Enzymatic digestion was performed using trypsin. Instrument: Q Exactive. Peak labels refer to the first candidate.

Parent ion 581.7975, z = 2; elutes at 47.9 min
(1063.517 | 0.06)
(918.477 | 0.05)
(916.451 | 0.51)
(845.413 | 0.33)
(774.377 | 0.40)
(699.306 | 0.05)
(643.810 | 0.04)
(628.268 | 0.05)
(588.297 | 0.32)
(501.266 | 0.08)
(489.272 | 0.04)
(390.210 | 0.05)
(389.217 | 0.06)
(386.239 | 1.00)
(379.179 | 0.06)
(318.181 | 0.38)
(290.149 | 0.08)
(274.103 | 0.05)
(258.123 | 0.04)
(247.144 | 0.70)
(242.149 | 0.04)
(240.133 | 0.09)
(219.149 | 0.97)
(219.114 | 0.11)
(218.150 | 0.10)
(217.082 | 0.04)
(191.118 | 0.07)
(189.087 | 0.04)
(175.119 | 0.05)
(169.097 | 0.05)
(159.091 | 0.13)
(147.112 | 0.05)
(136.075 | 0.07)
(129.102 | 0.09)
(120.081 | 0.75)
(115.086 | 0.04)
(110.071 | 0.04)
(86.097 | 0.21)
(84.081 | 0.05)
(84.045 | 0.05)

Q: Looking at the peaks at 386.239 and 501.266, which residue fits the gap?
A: Between the peaks lies a gap of 115.027, matching aspartate (D), for which the residue mass is 115.027.

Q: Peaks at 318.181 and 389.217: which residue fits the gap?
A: A residue mass of 71.037, that of alanine (A), matches the observed gap of 71.036.

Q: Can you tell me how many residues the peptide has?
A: 11 amino acid residues.

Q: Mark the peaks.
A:
147.112,y1+
218.150,y2+
386.239,y4+
501.266,y5+
588.297,y6+
774.377,y7+
845.413,y8+
916.451,y9+
1063.517,y10+
247.144,b2+
318.181,b3+
389.217,b4+
129.102,y1-H2O+
379.179,y7-NH3++
219.149,a2+
169.097,internal-PA
191.118,internal-FA-CO
219.114,internal-FA
240.133,internal-PAA
258.123,internal-AW
290.149,internal-FAA
84.081,immonium K-NH3
120.081,immonium F
159.091,immonium W

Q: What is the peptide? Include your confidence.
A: VFAAWSDPAAK (confidence 0.99)

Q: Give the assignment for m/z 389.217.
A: m/z 389.217, ion b4+, the first 4 residues (VFAA), charge 1+.

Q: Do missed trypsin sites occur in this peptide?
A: No.

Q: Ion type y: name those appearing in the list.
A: y1, y2, y4, y5, y6, y7, y8, y9 and y10.

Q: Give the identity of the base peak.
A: Ion: y4+. m/z: 386.239. Corresponds to the last 4 residues (PAAK), charge 1+.